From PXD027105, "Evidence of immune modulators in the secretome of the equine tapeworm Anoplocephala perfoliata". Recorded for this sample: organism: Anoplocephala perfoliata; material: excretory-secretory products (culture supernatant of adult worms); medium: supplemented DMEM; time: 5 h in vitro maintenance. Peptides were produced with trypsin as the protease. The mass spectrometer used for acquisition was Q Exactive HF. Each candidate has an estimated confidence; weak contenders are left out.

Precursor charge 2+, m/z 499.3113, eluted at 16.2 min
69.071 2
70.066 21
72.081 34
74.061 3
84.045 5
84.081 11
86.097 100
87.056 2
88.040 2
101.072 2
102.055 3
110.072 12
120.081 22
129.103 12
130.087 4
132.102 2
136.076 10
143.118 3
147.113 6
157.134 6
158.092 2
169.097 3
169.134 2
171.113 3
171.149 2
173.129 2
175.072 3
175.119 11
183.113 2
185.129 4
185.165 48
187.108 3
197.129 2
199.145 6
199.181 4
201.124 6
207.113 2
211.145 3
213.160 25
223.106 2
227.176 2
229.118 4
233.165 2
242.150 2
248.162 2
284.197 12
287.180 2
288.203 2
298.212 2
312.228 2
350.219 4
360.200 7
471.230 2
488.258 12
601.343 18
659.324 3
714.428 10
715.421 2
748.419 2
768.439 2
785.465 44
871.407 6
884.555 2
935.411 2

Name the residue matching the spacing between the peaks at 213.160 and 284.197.
The gap amounts to 71.037; the matching residue is alanine (A) at residue mass 71.037.

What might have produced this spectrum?
LVALLQGQR
Certainty: confident

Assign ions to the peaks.
- y1, 175.119
- y3, 360.200
- y4, 488.258
- y5, 601.343
- y6, 714.428
- y7, 785.465
- b2, 213.160
- b3, 284.197
- y1-NH3, 158.092
- y4-NH3, 471.230
- y7-NH3, 768.439
- a2, 185.165
- VA-CO internal, 143.118
- AL-CO internal, 157.134
- VA internal, 171.113
- AL internal, 185.129
- LL-CO internal, 199.181
- LL internal, 227.176
- LQ internal, 242.150
- ALL internal, 298.212
- imm V, 72.081
- imm Q-NH3, 84.045
- imm L/I, 86.097
- imm Q, 101.072